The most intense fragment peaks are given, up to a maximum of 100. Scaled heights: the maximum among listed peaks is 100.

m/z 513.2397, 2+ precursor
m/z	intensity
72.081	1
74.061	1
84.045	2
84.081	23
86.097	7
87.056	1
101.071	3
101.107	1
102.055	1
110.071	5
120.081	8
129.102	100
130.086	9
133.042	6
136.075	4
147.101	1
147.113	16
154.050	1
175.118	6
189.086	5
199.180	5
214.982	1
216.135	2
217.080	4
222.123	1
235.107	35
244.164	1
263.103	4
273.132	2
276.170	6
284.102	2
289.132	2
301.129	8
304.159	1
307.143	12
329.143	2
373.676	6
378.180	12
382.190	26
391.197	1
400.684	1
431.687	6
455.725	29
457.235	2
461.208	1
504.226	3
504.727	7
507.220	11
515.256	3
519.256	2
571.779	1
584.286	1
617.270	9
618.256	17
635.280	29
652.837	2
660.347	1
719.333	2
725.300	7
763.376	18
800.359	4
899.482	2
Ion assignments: y1+ +K (147.113) | y2+ +C[+57.0215] (307.143) | y3+ +A (378.180) | y4+ +E (507.220) | y5+ +Q (635.280) | y6+ +K (763.376) | y6++ (382.190) | y7++ +F (455.725) | b2+ +DF (263.103) | b3+ +K (391.197) | b4+ +Q (519.256) | b6+ +EA (719.333) | y1-H2O+ (129.102) | y1-NH3+ (130.086) | y2-H2O+ (289.132) | y5-H2O+ (617.270) | y5-NH3+ (618.256) | y6-NH3++ (373.676) | a2+ (235.107) | precursor-NH3++ (504.727) | internal FK (276.170) | internal QEA (329.143) | Imm-E-H2O (84.045) | Imm-K-NH3 (84.081) | Imm-Q (101.071) | Imm-K (101.107) | Imm-E (102.055) | Imm-F (120.081) | Imm-C(cam) (133.042)
Interpretation: DFKQEAC[+57.0215]K
Conf.: near certain
Modified residues: carbamidomethylation on C7
Theoretical neutral mass: 1024.4648 Da
Explained intensity: 81%
Backbone bonds with an ion: 7 of 7
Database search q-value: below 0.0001
From protein: Tetratricopeptide SHNi-TPR domain-containing protein (100121842, A0A7M7GFB5)
Residues: 354-361
Taxon: Nasonia vitripennis
Observed mass: 1024.465 Da
Residues the ladder does not order: none

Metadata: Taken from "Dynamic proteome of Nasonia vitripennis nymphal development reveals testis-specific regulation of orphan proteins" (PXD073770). Sample source (organism): Nasonia vitripennis. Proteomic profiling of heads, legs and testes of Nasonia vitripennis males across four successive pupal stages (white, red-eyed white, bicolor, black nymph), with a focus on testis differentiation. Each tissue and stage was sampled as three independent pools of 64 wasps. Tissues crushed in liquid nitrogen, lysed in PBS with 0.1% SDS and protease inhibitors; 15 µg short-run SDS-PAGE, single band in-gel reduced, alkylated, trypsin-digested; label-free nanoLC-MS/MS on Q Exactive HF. Proteolysis: trypsin. The spectra were recorded on Q Exactive HF.